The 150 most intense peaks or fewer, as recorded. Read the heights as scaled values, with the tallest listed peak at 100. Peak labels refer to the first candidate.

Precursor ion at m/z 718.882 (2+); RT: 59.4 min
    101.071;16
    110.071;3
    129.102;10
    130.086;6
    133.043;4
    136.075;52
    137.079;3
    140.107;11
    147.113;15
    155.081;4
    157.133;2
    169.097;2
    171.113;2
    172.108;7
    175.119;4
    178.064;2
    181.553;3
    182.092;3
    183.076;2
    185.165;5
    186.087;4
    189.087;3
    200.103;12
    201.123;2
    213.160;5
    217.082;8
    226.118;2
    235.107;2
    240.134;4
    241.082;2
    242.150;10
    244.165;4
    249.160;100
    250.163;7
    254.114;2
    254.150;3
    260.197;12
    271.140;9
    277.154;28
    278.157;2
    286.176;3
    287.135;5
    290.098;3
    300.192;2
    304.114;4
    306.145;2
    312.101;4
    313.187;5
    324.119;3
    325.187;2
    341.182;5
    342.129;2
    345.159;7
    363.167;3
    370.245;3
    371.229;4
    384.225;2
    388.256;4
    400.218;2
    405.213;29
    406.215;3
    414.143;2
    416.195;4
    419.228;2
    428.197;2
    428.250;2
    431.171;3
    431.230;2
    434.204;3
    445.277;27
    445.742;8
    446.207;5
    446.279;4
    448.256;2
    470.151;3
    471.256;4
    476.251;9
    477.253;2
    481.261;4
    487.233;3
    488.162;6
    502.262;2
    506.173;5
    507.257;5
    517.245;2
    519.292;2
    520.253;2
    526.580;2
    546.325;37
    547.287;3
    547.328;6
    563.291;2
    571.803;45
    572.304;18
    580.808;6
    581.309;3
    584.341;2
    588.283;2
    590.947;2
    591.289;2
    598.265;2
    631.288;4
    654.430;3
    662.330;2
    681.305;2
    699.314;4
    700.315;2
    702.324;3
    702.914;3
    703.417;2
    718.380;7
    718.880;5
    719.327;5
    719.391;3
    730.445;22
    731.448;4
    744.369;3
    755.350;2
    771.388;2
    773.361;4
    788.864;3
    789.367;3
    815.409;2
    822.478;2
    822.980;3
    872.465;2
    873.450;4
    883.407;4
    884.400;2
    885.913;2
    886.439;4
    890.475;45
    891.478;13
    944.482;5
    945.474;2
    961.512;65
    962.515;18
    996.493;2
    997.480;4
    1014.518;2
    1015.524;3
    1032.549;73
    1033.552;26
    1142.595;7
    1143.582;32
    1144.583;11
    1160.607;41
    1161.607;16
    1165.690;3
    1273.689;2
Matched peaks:
a2	249.160
y9	1032.549
y8	961.512
imm Y	136.075
y10-H2O^2+	571.803
y7	890.475
y10	1160.607
y5	546.325
y10-NH3	1143.582
b3	405.213
b2	277.154
y4	445.277
y9 isotope	1033.552
y6	730.445
y10-H2O^2+ isotope	572.304
y8 isotope	962.515
y10 isotope	1161.607
imm Q	101.071
y1	147.113
y7 isotope	891.478
y2	260.197
int(QA)	200.103
y10-NH3 isotope	1144.583
int(IQ)	242.150
y1-H2O	129.102
b4	476.251
int(QAA)	271.140
y7^2+	445.742
a2 isotope	250.163
int(QA-CO)	172.108
y10-H2O	1142.595
int(C[+57.0215]K[+56.0262])	345.159
y1-NH3	130.086
y10^2+	580.808
y5 isotope	547.328
int(IQA)	313.187
int(C[+57.0215]K[+56.0262]T)	446.207
int(TGQ)	287.135
p^2+	718.880
y8-NH3	944.482
y8^2+	481.261
y6 isotope	731.448
y7-NH3	873.450
y3	388.256
imm C(cam)	133.043
int(AC[+57.0215]K[+56.0262])	416.195
y4 isotope	446.279
y3-NH3	371.229
int(GQ)	186.087
int(K[+56.0262]TGQ)	471.256
y10^2+ isotope	581.309
b3 isotope	406.215
int(QAAC[+57.0215])	431.171
b5	547.287
y9-NH3	1015.524
imm Y isotope	137.079
y3-H2O	370.245
int(K[+56.0262]T)	286.176
int(AAC[+57.0215]K[+56.0262])	487.233
int(AC[+57.0215]K[+56.0262]T)	517.245
b4 isotope	477.253
y4-NH3	428.250
a5	519.292
y7-H2O	872.465
int(TGQI)	400.218
int(C[+57.0215]K[+56.0262]T-H2O)	428.197
b2 isotope	278.157
int(IQAA)	384.225
y11	1273.689
a4	448.256
Peptide: YIQAAC[+57.0215]K[+56.0262]TGQIK - 90%
Mods: carbamidomethylation on C6 and propionylation on K7; Theoretical neutral mass: 1435.7493 Da; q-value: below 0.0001; Measured neutral mass: 1435.749 Da

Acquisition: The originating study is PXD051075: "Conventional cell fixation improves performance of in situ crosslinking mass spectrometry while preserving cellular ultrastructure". Species listed for the study: Escherichia coli and Homo sapiens. Recorded for this sample: strain: A549; material: cells; treatment: no fixation; dose: 1 mM labeling reagent; time: 30 min labeling; medium: Ham's F-12K with 10% FBS. The protease here was trypsin. Fragmentation: HCD; instrument: Orbitrap Eclipse.